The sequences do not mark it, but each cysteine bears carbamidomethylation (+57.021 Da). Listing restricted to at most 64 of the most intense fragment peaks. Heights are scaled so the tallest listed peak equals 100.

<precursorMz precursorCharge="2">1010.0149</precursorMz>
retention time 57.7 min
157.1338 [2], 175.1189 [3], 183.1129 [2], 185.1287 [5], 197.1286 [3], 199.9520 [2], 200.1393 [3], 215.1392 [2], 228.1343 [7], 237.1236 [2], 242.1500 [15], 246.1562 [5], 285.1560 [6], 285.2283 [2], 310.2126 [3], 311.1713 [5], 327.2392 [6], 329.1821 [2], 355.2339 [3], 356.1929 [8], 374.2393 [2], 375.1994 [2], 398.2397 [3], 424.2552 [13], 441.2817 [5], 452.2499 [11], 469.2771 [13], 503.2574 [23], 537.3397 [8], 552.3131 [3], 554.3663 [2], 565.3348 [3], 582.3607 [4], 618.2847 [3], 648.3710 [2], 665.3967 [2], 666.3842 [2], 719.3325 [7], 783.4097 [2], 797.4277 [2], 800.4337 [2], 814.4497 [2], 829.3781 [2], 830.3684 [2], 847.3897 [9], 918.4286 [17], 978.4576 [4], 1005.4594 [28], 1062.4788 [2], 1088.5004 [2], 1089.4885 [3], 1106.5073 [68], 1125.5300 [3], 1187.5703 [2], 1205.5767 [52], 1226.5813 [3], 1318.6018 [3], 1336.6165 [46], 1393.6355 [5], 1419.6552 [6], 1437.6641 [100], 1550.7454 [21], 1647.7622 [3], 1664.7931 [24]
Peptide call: IAGLNITMVTSAQTDQEAR (0.99)
PTMs: none
Monoisotopic mass: 2018.0103 Da
Mass error: +2.5 ppm
Residues the ladder does not order: I1-A2
Identified fragments:
157.1338 [2] = a2, 175.1189 [3] = y1, 183.1129 [2] = n/a, 185.1287 [5] = b2, 197.1286 [3] = internal IT-H2O, 199.9520 [2] = n/a, 200.1393 [3] = internal LN-CO, 215.1392 [2] = internal IT, 228.1343 [7] = internal LN, 237.1236 [2] = n/a, 242.1500 [15] = b3, 246.1562 [5] = y2, 285.1560 [6] = internal GLN, 285.2283 [2] = n/a, 310.2126 [3] = n/a, 311.1713 [5] = internal NIT-H2O, 327.2392 [6] = a4, 329.1821 [2] = internal NIT, 355.2339 [3] = b4, 356.1929 [8] = internal AGLN, 374.2393 [2] = n/a, 375.1994 [2] = y3, 398.2397 [3] = internal GLNI, 424.2552 [13] = n/a, 441.2817 [5] = a5, 452.2499 [11] = b5-NH3, 469.2771 [13] = b5, 503.2574 [23] = y4, 537.3397 [8] = n/a, 552.3131 [3] = n/a, 554.3663 [2] = a6, 565.3348 [3] = b6-NH3, 582.3607 [4] = b6, 618.2847 [3] = y5, 648.3710 [2] = n/a, 665.3967 [2] = b7-H2O, 666.3842 [2] = b7-NH3, 719.3325 [7] = y6, 783.4097 [2] = n/a, 797.4277 [2] = b8-NH3, 800.4337 [2] = n/a, 814.4497 [2] = b8, 829.3781 [2] = y7-H2O, 830.3684 [2] = y7-NH3, 847.3897 [9] = y7, 918.4286 [17] = y8, 978.4576 [4] = n/a, 1005.4594 [28] = y9, 1062.4788 [2] = n/a, 1088.5004 [2] = y10-H2O, 1089.4885 [3] = y10-NH3, 1106.5073 [68] = y10, 1125.5300 [3] = n/a, 1187.5703 [2] = y11-H2O, 1205.5767 [52] = y11, 1226.5813 [3] = n/a, 1318.6018 [3] = y12-H2O, 1336.6165 [46] = y12, 1393.6355 [5] = n/a, 1419.6552 [6] = y13-H2O, 1437.6641 [100] = y13, 1550.7454 [21] = y14, 1647.7622 [3] = y15-NH3, 1664.7931 [24] = y15

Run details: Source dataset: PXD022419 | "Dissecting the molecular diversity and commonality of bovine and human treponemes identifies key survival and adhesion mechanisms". The sample: organism: Treponema phagedenis; material: cell pellet. Protease for the digest: trypsin. These spectra were measured on Q Exactive.